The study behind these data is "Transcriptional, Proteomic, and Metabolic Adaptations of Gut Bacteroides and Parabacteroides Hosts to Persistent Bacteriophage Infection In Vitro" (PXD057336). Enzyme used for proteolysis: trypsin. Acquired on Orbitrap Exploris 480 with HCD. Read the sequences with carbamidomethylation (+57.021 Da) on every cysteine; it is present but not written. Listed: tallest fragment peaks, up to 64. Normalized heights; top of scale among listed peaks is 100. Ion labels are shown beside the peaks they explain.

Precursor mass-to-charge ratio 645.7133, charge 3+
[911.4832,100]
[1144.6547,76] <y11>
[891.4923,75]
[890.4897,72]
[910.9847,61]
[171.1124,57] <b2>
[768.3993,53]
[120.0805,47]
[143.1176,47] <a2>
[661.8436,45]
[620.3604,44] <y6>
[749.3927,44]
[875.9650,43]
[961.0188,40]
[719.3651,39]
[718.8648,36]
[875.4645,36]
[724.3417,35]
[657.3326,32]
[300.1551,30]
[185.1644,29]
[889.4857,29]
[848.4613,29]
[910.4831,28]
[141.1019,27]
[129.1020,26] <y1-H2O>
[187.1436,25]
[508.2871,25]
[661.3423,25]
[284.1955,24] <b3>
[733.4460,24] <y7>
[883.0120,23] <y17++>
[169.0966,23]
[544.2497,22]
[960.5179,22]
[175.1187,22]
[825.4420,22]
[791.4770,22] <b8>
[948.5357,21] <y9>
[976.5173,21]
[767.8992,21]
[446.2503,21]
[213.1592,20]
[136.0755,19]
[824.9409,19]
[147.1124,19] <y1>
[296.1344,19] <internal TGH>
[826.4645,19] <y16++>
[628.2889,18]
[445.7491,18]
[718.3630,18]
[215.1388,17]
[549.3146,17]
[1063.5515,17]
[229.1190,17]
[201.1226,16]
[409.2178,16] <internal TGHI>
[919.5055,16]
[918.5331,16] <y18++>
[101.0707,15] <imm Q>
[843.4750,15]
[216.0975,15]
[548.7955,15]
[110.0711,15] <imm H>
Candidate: VALVTGHIPVSQIASTITK
Conf.: very strong
Formula: C87H151N23O26; Calculated monoisotopic mass: 1934.1201 Da; Error: -1.0 ppm; Matched intensity: 25%; Backbone bonds with an ion: 8 of 18